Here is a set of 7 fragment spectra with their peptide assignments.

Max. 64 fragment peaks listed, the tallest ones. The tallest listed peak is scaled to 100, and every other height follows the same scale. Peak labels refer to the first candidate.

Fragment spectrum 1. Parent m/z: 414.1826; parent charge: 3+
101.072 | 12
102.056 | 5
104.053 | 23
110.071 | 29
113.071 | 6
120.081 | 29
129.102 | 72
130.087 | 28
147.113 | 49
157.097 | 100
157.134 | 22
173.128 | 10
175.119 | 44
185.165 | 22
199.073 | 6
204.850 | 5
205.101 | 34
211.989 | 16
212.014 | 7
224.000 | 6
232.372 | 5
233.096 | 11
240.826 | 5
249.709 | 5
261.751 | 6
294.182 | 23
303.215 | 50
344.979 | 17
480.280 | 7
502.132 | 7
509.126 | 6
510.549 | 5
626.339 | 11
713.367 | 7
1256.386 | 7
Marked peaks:
  102.056 imm E
  104.053 imm M
  110.071 imm H
  120.081 imm F
  129.102 y1-H2O
  130.087 y1-NH3
  147.113 y1
  205.101 a2
  233.096 b2
  294.182 y2
  480.280 y4
First choice: TMEDM[Oxidation]HSVFK (85%) or other (15%)

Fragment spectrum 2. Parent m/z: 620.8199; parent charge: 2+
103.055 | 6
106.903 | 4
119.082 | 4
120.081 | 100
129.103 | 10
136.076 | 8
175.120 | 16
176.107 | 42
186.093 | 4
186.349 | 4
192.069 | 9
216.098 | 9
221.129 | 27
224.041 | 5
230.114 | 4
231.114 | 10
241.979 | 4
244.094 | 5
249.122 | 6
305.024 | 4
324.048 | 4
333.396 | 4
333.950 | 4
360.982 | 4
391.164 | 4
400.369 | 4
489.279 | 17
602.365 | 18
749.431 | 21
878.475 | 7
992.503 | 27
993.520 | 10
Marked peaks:
  120.081 imm F
  175.120 y1
  216.098 internal TN
  221.129 a2
  231.114 b2-H2O
  244.094 internal NE
  249.122 b2
  391.164 internal NEF
  489.279 y4
  602.365 y5
  749.431 y6
  878.475 y7
First choice: FTNEFINSIR (99%)

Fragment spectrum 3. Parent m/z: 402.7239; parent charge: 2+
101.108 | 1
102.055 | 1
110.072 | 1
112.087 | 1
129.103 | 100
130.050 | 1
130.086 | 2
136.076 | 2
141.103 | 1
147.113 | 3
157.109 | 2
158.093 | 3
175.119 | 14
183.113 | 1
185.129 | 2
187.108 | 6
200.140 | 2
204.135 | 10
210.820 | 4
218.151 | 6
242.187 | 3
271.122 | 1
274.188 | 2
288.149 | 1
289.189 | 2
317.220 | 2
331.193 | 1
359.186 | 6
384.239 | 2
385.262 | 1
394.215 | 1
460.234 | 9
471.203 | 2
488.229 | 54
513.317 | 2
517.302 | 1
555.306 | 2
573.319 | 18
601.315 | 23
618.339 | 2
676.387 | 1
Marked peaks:
  101.108 imm K
  102.055 imm E
  112.087 imm R-NH3
  187.108 y2-NH3
  204.135 y2
  271.122 b2-NH3
  288.149 b2
  317.220 y3
  331.193 a3
  359.186 b3
  394.215 precursor-NH3(2+)
  460.234 a4
  471.203 b4-NH3
  488.229 b4
  517.302 y5
  573.319 a5
  601.315 b5
First choice: RMAELKG (90%)

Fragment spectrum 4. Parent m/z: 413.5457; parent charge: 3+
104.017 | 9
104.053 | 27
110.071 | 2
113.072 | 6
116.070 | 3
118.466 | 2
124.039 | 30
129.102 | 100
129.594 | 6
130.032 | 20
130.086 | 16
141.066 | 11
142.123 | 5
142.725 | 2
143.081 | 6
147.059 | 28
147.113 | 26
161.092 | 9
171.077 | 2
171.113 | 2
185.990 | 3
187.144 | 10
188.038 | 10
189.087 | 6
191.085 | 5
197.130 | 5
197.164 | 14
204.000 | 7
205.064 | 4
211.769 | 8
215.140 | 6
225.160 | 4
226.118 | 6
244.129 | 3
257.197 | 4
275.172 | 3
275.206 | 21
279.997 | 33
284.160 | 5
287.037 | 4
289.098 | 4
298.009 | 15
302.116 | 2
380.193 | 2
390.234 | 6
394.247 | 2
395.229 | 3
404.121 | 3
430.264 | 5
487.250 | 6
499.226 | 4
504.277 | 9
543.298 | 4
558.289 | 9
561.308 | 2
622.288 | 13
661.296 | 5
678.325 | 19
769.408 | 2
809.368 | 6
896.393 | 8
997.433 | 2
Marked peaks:
  104.053 imm M
  129.102 y1-H2O
  129.594 y2-NH3(2+)
  130.086 y1-NH3
  147.113 y1
  225.160 b2-NH3
  244.129 y4-NH3(2+)
  257.197 y2-H2O
  275.206 y2
  390.234 y3
  404.121 internal C[+71.0371]ND
  430.264 b4
  487.250 y4-NH3
  499.226 y8(2+)
  504.277 y4
  543.298 b5-H2O
  561.308 b5
  661.296 y5-NH3
  678.325 y5
  809.368 y6
  896.393 y7
  997.433 y8
First choice: KLTSMC[+71.0371]NDKK (90%)

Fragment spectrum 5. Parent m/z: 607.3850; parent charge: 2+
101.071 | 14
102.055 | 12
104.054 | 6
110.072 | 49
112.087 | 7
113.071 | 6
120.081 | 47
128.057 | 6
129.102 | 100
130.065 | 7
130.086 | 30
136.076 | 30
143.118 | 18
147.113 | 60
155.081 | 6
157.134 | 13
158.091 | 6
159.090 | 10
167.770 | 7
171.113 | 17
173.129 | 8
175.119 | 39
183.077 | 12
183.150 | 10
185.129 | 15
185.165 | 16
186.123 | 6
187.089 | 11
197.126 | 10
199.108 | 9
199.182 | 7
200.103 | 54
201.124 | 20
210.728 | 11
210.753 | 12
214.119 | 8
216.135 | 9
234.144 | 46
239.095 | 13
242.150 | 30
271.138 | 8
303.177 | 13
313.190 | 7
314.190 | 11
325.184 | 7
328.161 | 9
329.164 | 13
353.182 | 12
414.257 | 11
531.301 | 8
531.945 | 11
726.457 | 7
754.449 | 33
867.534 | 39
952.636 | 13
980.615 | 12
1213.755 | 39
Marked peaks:
  101.071 imm Q
  112.087 imm R-NH3
  129.102 y1-H2O
  130.086 y1-NH3
  147.113 y1
  216.135 y2-H2O
  234.144 y2
  726.457 a7
  754.449 b7
  867.534 b8
  980.615 b9
  1213.755 precursor
First choice: RQLSLGVLLSK (90%)

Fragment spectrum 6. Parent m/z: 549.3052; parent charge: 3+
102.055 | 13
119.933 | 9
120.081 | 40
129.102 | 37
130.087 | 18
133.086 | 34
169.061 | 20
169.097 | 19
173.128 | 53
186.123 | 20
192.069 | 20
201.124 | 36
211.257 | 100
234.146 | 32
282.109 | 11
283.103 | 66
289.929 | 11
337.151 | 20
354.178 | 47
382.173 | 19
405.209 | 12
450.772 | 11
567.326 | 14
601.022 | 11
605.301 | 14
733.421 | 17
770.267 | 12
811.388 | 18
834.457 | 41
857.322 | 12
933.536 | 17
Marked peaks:
  102.055 a1
  129.102 y1-H2O
  130.087 y1-NH3
  169.061 b2-H2O
  234.146 y2
  283.103 b3-H2O
  382.173 b4-H2O
  567.326 y10(2+)
  733.421 y6
  834.457 y7
  933.536 y8
First choice: EGNVLSLVTKLEESK (90%)

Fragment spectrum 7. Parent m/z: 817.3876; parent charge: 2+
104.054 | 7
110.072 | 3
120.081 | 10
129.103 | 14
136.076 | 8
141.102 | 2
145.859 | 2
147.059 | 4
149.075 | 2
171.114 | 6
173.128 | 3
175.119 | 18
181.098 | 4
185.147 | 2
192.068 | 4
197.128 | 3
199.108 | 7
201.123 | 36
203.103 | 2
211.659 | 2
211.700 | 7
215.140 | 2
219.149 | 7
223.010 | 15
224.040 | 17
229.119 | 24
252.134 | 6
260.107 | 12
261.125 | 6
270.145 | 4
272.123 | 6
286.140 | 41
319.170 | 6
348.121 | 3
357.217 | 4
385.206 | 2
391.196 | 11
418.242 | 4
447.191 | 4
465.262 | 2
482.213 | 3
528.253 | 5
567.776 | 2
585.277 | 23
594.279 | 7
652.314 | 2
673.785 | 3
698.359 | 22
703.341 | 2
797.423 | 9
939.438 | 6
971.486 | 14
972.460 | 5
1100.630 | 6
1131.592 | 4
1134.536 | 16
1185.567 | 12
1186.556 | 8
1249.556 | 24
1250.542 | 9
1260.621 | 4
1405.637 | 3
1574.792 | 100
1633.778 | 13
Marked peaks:
  110.072 imm H
  136.076 imm Y
  171.114 internal LG
  175.119 y1
  201.123 a2
  229.119 b2
  272.123 internal GVD
  286.140 b3
  385.206 b4
  391.196 y3
  528.253 y4
  567.776 y9(2+)
  585.277 y5
  698.359 y6
  703.341 y12(2+)
  797.423 y7
  971.486 y8
  1134.536 y9
  1249.556 y10
  1405.637 y12
First choice: DLGVDYC[+71.0371]VIGHSER (90%)

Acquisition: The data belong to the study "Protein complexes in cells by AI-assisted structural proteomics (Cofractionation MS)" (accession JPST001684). The specimen is from Bacillus subtilis subsp. subtilis str. 168. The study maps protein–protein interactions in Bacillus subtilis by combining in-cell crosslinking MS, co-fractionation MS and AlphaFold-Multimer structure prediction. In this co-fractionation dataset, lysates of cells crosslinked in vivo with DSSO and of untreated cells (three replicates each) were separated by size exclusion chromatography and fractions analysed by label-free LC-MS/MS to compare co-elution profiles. Proteolysis: trypsin. Instrument | Q Exactive.